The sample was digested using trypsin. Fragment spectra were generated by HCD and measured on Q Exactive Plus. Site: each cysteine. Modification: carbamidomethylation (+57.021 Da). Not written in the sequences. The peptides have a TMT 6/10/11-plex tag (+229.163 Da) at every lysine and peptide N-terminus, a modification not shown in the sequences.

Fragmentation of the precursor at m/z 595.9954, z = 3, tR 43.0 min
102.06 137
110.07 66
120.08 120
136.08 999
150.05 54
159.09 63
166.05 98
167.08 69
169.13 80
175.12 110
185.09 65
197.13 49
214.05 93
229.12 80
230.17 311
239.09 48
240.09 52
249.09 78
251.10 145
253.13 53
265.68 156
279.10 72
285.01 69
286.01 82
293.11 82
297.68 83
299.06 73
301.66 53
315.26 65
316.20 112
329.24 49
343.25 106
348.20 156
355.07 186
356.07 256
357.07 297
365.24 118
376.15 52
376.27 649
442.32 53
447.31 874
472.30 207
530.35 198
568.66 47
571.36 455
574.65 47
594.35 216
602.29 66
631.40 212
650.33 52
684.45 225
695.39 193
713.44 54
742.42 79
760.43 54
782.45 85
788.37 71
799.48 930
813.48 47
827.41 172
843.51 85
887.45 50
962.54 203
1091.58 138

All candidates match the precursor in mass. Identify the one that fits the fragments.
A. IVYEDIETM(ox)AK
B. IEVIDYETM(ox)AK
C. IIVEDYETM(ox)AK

The answer is B.

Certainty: very high
Fragment assignments:
E immonium: 102.06
Y immonium: 136.08
internal EV: 229.12
whole tag: 230.17
internal TM(ox): 249.09
internal DY-CO: 251.10
y3-CH4SO^2: 265.68
internal DY: 279.10
internal YE: 293.11
y3^2: 297.68
a1: 315.26
y4-CH4SO^2: 316.20
b1: 343.25
y4^2: 348.20
y1: 376.27
y2: 447.31
b2: 472.30
y3-CH4SO: 530.35
b3: 571.36
y3: 594.35
y4-CH4SO: 631.40
b4: 684.45
y4: 695.39
y5-CH4SO: 760.43
b5: 799.48
b6: 962.54
b7: 1091.58